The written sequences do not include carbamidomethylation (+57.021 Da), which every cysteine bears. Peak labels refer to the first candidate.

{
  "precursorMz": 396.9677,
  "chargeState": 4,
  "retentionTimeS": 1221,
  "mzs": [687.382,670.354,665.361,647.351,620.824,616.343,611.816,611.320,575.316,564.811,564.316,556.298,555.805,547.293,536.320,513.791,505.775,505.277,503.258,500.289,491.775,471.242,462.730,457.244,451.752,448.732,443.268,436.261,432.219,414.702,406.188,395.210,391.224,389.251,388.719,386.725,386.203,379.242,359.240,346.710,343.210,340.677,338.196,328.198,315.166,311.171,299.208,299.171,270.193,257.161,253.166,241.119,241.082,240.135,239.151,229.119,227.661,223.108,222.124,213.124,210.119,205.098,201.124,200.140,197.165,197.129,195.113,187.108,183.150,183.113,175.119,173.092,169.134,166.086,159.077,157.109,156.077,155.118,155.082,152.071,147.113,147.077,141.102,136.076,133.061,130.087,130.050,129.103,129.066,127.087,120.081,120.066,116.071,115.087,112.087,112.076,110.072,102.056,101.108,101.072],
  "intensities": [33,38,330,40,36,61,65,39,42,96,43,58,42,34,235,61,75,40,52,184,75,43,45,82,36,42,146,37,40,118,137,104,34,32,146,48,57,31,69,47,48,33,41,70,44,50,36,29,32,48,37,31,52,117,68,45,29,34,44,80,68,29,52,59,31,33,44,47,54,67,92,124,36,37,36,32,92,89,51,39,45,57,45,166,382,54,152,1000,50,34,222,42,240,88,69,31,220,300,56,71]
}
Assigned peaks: immonium Q = 101.07; a1 = 101.11; immonium E = 102.06; immonium R-17 = 112.09; y1-18 = 129.07; y1-17 = 130.05; y1 = 147.08; b2-18 = 239.15; b2-17 = 240.14; b2 = 257.16; b3-17 = 311.17; b3 = 328.20; y6^2 = 386.73; y3 = 432.22; y7^2 = 443.27; b4 = 457.24; y8-17^2 = 491.78; y8^2 = 500.29; y4 = 503.26; y9-18^2 = 555.81; y9-17^2 = 556.30; y9^2 = 564.81; y5 = 616.34; y10-17^2 = 620.82
Best match: KQAEENLRLAREQ (confidence 99%)
Mods: none | Elemental formula: C65H113N23O23 | Matched intensity: 24% | Bonds covered: 10 of 12 | Precursor neutral mass: 1583.842 Da | Stretches of unproven order: K1-Q2, R11-E12

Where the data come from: Origin (species): Macrostomum lignano. Sample conditions: strain: DV1; material: tail tissue; extract: deglycosylated. The sample was digested using Lys-N. MS2 spectra: HCD, acquired on Q Exactive.